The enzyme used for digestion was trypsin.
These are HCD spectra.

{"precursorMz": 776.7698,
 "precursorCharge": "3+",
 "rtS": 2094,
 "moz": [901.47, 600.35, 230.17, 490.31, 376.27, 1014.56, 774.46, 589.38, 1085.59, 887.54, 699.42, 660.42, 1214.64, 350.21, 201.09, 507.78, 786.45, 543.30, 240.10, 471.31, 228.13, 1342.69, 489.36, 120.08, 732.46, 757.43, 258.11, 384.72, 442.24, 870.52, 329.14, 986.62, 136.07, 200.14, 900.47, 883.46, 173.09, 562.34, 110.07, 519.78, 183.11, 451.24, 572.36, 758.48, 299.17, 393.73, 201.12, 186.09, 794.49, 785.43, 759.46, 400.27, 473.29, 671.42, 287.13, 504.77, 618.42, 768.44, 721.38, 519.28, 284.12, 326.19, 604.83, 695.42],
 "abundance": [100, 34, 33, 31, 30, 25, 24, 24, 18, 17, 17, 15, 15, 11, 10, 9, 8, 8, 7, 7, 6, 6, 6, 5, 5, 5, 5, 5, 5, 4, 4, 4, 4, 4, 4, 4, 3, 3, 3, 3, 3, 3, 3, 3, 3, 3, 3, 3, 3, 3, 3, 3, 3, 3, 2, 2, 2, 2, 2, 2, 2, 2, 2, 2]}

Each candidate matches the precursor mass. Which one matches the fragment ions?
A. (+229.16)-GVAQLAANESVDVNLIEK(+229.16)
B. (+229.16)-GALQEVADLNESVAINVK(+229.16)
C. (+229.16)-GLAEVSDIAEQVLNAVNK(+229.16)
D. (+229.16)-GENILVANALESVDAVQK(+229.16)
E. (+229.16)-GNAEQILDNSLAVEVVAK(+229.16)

It is C, (+229.16)-GLAEVSDIAEQVLNAVNK(+229.16). The matched b and y ions number 1 for A, 3 for B, 16 for C, 1 for D and 1 for E.

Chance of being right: 0.99
Peak identities: y1 = 376.27, y2 = 490.31, y3 = 589.38, y4 = 660.42, y5 = 774.46, y6 = 887.54, b2 = 400.27, b3 = 471.31, b4 = 600.35, b5 = 699.42, b6 = 786.45, b7 = 901.47, b8 = 1014.56, b9 = 1085.59, b10 = 1214.64, b11 = 1342.69, y2-NH3 = 473.29, y3-NH3 = 572.36, y5-NH3 = 757.43, y6-NH3 = 870.52, b6-H2O = 768.44, b7-H2O = 883.46, a5 = 671.42, AE-CO internal = 173.09, NA internal = 186.09, QV-CO internal = 200.14, AE internal = 201.09, QV internal = 228.13, EQ-H2O internal = 240.10, EQ internal = 258.11, LNA internal = 299.17, AEQ internal = 329.14, intact tag = 230.17